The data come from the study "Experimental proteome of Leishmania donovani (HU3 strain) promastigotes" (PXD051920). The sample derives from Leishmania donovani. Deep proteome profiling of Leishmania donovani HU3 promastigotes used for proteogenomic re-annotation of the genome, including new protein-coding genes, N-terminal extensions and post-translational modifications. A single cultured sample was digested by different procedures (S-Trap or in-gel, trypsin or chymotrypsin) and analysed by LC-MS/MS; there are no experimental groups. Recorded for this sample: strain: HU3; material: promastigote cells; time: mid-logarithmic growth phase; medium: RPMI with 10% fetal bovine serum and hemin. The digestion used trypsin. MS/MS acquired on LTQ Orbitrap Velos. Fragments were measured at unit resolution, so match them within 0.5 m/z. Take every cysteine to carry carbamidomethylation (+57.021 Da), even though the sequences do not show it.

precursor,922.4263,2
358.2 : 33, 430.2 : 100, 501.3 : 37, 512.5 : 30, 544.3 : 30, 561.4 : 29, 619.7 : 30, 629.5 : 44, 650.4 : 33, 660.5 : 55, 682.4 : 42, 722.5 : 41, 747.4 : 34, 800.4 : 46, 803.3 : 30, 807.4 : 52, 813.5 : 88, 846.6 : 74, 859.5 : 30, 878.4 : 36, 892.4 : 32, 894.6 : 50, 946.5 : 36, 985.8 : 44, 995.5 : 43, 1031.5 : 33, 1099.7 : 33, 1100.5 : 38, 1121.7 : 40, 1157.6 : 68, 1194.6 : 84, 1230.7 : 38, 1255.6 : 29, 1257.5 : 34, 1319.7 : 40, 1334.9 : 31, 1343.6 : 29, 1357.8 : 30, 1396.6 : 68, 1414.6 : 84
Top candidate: IEEEIGSTATYGYPGWA - highly likely, 90%
PTMs: none
Molecular formula: C84H118N18O29
Theoretical neutral mass: 1842.8312 Da
Share of listed intensity explained: 35%
Bond coverage: 6 of 16
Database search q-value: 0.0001
Order not shown by the fragments: I1-E4, G6-T8, A9-T10, G12-Y13, P14-A17
Explained peaks: 430.2 (y4) | 650.4 (y6 +GY) | 813.5 (y7 +Y) | 1230.7 (y12) | 1343.6 (y13 +I) | 501.3 (b4) | 859.5 (b8) | 1031.5 (b10 +AT) | 1194.6 (b11 +Y) | 1414.6 (b13 +GY) | 1396.6 (b13-H2O)